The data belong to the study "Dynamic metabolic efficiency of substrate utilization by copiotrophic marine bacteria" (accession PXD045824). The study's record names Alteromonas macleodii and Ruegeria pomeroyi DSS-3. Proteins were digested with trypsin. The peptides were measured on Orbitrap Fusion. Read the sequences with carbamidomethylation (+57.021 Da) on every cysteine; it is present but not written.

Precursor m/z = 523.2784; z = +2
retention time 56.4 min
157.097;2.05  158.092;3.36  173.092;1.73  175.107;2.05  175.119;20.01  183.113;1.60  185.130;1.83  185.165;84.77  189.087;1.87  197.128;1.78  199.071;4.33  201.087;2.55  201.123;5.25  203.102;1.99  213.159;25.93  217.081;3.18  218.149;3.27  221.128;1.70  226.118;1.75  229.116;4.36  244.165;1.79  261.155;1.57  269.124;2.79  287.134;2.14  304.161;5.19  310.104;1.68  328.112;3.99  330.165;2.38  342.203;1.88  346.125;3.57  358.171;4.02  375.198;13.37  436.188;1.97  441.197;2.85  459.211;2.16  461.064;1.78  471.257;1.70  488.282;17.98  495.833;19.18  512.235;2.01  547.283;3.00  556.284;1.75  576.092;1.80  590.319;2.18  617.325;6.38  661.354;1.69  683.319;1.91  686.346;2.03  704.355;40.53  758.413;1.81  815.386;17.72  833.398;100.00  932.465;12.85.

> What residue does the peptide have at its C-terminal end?
That is arginine (R).

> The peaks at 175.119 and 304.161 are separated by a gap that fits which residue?
The gap is 129.042, which matches glutamate (E), residue mass 129.043.

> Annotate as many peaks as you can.
m/z 833.398: y(7)
m/z 185.165: a(2)
m/z 704.355: y(6)
m/z 213.159: b(2)
m/z 175.119: y(1)
m/z 488.282: y(4)
m/z 815.386: y(7)-H2O
m/z 375.198: y(3)
m/z 932.465: y(8)
m/z 617.325: y(5)
m/z 201.123: internal VE-CO
m/z 304.161: y(2)
m/z 229.116: internal VE
m/z 199.071: internal ES-H2O
m/z 358.171: y(3)-NH3
m/z 328.112: internal ESE-H2O
m/z 346.125: internal ESE
m/z 158.092: y(1)-NH3
m/z 217.081: internal ES
m/z 201.087: internal AE
m/z 330.165: internal SEL
m/z 459.211: internal ESEL
m/z 287.134: y(2)-NH3
m/z 686.346: y(6)-H2O
m/z 342.203: b(3)
m/z 189.087: internal ES-CO
m/z 185.130: internal LA
m/z 173.092: internal AE-CO
m/z 471.257: y(4)-NH3

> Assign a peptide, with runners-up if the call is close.
LVESELAER, confident